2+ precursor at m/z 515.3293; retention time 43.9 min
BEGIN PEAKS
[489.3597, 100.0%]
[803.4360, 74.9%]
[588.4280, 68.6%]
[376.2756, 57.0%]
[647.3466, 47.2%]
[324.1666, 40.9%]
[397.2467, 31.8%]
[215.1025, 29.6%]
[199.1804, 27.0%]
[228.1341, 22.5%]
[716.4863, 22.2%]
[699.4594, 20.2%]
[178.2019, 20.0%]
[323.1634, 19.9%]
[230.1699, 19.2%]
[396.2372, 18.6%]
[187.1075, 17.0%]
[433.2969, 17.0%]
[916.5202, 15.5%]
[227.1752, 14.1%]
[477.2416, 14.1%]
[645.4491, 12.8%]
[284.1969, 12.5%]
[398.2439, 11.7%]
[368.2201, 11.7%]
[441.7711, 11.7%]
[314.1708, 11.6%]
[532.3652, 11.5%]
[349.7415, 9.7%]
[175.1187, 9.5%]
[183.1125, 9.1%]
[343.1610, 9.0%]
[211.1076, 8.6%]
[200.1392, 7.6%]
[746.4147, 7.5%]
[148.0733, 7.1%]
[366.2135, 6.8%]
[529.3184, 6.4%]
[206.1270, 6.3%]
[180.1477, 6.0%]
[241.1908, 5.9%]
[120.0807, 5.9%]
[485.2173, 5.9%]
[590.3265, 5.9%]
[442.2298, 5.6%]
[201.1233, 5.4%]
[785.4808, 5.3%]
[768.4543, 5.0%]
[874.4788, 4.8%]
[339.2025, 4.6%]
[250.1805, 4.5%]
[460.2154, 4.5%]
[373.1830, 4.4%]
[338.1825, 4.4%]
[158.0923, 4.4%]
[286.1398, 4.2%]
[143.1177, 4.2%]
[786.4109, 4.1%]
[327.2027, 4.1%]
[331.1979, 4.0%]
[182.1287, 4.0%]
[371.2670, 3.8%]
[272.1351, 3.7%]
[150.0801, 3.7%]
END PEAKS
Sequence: VDVQVLK[TMT6plex]
Confidence in the match: 0.98
Mods: a TMT 6/10/11-plex tag on K7 | Matched intensity: 37% | Cleavages seen: 5 of 6 | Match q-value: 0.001 | Organism: Mus musculus | Precursor neutral mass: 1028.644 Da
Interpreted peaks: 489.3597 y2, 588.4280 y3, 376.2756 y1, 215.1025 b2, 716.4863 y4, 699.4594 y4-17, 230.1699 intact tag, 187.1075 a2, 314.1708 b3, 343.1610 internal-DVQ, 442.2298 b4, 327.2027 internal-VQV

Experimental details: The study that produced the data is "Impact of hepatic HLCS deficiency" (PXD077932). The sample was taken from Mus musculus. Recorded for this sample: run type: fraction series; material: liver; genotype: Hlcs floxed; time: 24 h fasted; tmt mix: eGFP-injected control and iCre-injected Hlcs liver knockout; fraction: 16. Digestion enzyme: trypsin. Setup: Orbitrap Fusion Lumos, HCD.